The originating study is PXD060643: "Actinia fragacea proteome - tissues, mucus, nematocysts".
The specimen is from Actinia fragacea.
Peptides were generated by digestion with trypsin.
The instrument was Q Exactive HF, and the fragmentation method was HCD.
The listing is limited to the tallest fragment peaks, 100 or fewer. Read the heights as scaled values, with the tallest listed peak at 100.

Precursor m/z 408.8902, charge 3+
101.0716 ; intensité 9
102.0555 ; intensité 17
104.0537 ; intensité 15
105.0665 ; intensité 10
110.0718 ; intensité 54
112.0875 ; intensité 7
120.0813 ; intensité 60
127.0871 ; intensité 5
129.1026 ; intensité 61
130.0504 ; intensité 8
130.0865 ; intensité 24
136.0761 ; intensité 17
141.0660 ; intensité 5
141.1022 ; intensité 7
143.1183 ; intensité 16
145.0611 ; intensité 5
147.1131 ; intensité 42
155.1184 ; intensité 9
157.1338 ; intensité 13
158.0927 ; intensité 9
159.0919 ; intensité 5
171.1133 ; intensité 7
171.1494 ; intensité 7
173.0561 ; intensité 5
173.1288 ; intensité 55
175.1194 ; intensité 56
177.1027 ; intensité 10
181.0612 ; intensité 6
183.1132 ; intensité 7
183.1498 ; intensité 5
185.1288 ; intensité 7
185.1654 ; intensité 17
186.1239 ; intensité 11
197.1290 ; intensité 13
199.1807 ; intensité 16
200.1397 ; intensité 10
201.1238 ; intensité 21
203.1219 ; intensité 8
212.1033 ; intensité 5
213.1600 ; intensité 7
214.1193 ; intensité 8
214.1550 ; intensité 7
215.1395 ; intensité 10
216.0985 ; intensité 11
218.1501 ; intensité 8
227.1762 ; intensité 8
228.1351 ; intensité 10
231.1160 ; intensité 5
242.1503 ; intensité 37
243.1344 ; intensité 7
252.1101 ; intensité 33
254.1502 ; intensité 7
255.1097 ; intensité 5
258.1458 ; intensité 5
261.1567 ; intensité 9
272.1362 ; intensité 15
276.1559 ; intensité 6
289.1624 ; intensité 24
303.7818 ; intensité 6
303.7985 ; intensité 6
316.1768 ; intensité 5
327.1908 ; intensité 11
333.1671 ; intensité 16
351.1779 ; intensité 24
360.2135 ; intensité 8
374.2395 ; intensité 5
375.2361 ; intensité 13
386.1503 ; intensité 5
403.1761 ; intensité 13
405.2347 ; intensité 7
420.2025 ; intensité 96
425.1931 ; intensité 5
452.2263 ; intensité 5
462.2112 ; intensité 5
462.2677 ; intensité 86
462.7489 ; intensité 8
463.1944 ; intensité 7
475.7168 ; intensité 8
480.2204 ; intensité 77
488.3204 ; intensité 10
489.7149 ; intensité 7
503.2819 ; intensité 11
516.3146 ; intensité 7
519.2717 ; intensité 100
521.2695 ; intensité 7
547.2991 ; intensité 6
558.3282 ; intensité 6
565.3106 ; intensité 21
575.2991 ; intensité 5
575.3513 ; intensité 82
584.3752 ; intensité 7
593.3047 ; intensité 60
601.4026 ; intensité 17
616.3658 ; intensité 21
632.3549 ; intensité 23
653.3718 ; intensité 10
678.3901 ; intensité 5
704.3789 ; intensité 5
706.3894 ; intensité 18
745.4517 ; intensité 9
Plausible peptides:
1. HNVELLVMNR | almost certain, 99%
Elemental formula: C52H89N17O15S; Precursor error: +3.5 ppm; Explained intensity: 41%; Bond coverage: 8 of 9; Protein match: Sorting nexin-2 (LOC116297462, A0A6P8IA27); Position in protein: 299-308; Termini: one end was not made by the enzyme
Matched peaks:
102.0555	imm(E)
104.0537	imm(M)
110.0718	imm(H)
112.0875	imm(R-NH3)
158.0927	y1-NH3+
175.1194	y1+
252.1101	b2+
272.1362	y2-NH3+
289.1624	y2+
333.1671	b3-H2O+
351.1779	b3+
403.1761	y3-NH3+
420.2025	y3+
452.2263	a4+
462.2112	b4-H2O+
463.1944	b4-NH3+
480.2204	b4+
519.2717	y4+
565.3106	a5+
575.2991	b5-H2O+
593.3047	b5+
632.3549	y5+
678.3901	a6+
706.3894	b6+